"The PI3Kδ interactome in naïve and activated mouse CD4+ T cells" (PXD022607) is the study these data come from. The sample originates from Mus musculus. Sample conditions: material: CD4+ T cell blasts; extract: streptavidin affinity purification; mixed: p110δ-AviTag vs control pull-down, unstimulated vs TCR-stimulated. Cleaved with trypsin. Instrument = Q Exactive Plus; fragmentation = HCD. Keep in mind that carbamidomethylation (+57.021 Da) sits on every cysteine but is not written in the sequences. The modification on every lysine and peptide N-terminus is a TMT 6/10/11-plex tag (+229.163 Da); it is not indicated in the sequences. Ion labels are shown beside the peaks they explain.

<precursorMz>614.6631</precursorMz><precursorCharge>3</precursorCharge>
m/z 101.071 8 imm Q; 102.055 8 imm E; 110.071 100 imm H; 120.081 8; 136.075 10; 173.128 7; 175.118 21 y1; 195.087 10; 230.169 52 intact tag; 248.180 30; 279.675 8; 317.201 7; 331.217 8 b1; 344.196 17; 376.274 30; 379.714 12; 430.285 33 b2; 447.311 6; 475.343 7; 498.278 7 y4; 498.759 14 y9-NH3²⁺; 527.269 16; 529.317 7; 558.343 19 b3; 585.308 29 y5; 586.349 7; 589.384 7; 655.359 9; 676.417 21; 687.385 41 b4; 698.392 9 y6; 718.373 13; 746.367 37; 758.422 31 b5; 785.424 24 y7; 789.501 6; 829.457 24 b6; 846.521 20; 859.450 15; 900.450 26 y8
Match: TVQEAALDSISSHVR
Certainty: 90%
Formula: C75[13C]4H133N22[15N]O27; Monoisotopic mass: 1840.9846 Da; Share of listed intensity explained: 59%; Protein match: 2'-5'-oligoadenylate synthase 3 (Oas3, Q8VI93); Location: 418-432; Species: Mus musculus; Residues whose order the peaks leave open: S12-V14